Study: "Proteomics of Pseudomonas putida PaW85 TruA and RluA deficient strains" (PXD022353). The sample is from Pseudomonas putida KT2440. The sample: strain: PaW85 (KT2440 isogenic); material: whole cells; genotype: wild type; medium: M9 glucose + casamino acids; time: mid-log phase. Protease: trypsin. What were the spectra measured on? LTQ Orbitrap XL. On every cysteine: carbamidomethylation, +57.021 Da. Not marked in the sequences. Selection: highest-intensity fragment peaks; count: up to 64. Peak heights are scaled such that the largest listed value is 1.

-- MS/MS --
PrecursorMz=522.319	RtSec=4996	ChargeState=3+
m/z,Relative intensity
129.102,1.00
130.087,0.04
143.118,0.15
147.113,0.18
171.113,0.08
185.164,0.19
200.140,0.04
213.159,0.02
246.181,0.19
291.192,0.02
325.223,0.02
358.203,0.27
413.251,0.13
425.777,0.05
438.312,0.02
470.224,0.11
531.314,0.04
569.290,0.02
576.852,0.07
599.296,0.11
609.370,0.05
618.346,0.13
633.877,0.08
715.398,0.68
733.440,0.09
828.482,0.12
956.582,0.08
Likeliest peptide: VAKNPVKLPSGVEVK, probability 99%
Theoretical neutral mass: 1563.9348 Da
Explained intensity: 91%
Residues whose order the peaks leave open: P5-V6, G11-E13
Ion assignments:
ion	m/z
y1	147.113
y2	246.181
y5	531.314
y6	618.346
y7	715.398
y7++	358.203
y8	828.482
y9	956.582
y11++	576.852
y12++	633.877
y14++	733.440
b2	171.113
b4	413.251
b6	609.370
b8++	425.777
y1-H2O	129.102
y1-NH3	130.087
a2	143.118
int. AK	200.140
int. PVK	325.223
int. PSGVE	470.224
int. PSGVEV	569.290